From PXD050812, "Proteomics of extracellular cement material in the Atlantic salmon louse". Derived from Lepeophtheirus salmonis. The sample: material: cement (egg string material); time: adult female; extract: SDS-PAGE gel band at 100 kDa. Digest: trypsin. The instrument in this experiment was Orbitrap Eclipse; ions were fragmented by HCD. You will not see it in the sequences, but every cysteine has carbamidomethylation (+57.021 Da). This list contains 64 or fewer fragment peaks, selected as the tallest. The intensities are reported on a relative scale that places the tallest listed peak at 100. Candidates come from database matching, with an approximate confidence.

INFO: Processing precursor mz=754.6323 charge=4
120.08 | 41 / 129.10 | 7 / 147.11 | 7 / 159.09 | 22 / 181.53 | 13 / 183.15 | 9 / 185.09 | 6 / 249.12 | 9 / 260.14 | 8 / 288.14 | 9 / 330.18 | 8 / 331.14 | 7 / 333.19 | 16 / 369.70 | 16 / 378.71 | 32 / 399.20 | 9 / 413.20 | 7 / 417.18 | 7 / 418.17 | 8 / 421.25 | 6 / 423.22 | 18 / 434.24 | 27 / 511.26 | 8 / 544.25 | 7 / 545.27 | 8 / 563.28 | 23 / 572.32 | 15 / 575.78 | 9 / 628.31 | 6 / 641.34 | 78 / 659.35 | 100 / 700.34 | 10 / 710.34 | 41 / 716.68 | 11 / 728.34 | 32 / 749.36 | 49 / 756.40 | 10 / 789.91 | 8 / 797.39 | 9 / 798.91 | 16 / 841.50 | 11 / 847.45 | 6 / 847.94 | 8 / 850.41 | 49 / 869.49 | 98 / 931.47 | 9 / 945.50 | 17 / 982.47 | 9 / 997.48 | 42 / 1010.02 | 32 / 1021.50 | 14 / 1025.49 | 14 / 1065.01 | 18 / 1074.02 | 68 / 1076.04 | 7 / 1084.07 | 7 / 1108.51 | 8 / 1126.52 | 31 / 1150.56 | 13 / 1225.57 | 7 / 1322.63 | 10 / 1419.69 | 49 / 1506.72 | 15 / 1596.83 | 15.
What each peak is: 147.11 = y1, 333.19 = y2, 434.24 = y3, 563.28 = y4, 749.36 = y5, 850.41 = y6, 997.48 = y7, 1126.52 = y8, 1322.63 = y10, 1419.69 = y11, 710.34 = y11²⁺, 1506.72 = y12, 1025.49 = y17²⁺, 1074.02 = y18²⁺, 572.32 = b5, 659.35 = b6, 330.18 = b6²⁺, 756.40 = b7, 378.71 = b7²⁺, 869.49 = b8, 1596.83 = b15, 798.91 = b15²⁺, 847.45 = b16²⁺, 945.50 = b18²⁺, 1010.02 = b19²⁺, 129.10 = y1-H2O, 545.27 = y4-H2O, 1108.51 = y8-H2O, 1065.01 = y18-H2O²⁺, 641.34 = b6-H2O, 369.70 = b7-H2O²⁺, 789.91 = b15-H2O²⁺, 841.50 = a8, 185.09 = int(SP), 249.12 = int(TF), 260.14 = int(TW-CO), 288.14 = int(TW), 331.14 = int(LCG), 417.18 = int(TWE), 418.17 = int(CGLS), 423.22 = int(PPVE), 120.08 = F immonium, 159.09 = W immonium
Top hit: KLCGLSPLPSTFAHSPPVEFTWETWK (99%)
Mods: only the fixed ones
Elemental formula: C142H207N33O38S
Precursor error: +0.0 ppm
Explained intensity: 84%
Cleavages seen: 16 of 25
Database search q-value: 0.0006
Residues the ladder does not order: K1-L5, S10-H14, P17-V18